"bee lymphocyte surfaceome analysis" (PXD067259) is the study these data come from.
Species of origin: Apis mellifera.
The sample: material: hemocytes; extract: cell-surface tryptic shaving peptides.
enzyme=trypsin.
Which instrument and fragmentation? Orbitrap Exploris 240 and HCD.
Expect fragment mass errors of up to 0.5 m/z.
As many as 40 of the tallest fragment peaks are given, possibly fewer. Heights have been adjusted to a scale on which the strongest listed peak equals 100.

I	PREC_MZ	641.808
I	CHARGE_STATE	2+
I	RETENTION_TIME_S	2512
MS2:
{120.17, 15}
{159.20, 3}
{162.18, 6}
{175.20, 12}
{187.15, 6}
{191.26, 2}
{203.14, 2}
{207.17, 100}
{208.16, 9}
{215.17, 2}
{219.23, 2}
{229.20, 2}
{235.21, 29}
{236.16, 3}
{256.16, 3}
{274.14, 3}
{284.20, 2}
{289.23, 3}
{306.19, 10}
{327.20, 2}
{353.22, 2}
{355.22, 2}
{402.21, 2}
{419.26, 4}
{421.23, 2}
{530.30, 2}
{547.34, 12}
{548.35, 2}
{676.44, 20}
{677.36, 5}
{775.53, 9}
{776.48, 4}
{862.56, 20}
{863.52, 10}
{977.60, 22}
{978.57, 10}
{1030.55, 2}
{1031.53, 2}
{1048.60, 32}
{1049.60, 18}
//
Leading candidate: SFADSVEQLMR
Confidence in the match: 99%
Not ruled out: none in contention
PTMs: none | Calculated monoisotopic mass: 1281.6023 Da | Intensity explained: 86% | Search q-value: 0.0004 | Protein: Heat shock protein 83 (412150, A0A7M7R608) | Species: Apis mellifera | Neutral mass: 1281.601 Da
Labelled peaks: y1 175.20, y3 419.26, y4 547.34, y5 676.44, y6 775.53, y7 862.56, y8 977.60, y9 1048.60, b2 235.21, b4 421.23, y3-17 402.21, y4-17 530.30, y9-18 1030.55, y9-17 1031.53, a2 207.17, b3 or y2 306.19, imm F 120.17, y4 isotope 548.35, y5 isotope 677.36, y6 isotope 776.48, y7 isotope 863.52, y8 isotope 978.57, y9 isotope 1049.60